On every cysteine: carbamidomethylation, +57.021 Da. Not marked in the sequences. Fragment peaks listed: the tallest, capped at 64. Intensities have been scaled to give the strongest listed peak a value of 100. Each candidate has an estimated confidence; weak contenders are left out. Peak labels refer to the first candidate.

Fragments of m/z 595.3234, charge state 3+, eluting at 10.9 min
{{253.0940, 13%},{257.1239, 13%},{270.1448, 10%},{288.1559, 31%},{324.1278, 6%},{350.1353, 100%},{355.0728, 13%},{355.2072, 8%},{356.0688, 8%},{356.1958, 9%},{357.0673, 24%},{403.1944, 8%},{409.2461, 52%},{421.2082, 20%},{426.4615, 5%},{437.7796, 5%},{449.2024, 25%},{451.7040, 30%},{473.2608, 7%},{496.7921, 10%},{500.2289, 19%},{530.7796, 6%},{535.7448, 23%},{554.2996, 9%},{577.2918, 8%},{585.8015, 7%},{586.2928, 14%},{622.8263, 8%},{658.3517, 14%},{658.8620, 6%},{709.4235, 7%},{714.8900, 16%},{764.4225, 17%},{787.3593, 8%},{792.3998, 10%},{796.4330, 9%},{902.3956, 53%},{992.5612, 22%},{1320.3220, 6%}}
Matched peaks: 709.4235 y6 | 355.2072 y6++ | 796.4330 y7 | 992.5612 y9 | 496.7921 y9++ | 554.2996 y10++ | 622.8263 y11++ | 658.3517 y12++ | 714.8900 y13++ | 764.4225 y14++ | 257.1239 b3 | 356.1958 b4 | 792.3998 b8 | 324.1278 internal AHD
Match: GAQVIAHDPVSPHTAKR
Estimated probability: 0.99
Not ruled out: none in contention
Mods: none | Precursor error: -0.3 ppm | Intensity explained: 24% | Cleavages seen: 8 of 16 | Observed mass: 1782.948 Da | Residues the ladder does not order: G1-Q3, P9-V10, P12-R17

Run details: The material is from Myxococcus xanthus DK 1622. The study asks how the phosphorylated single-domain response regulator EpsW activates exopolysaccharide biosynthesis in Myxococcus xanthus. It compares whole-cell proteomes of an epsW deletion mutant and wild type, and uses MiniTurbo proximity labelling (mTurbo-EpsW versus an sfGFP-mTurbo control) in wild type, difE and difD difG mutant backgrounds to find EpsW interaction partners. The peptides come from proteins digested with trypsin. The instrument was Orbitrap Exploris 480, and the fragmentation method was HCD.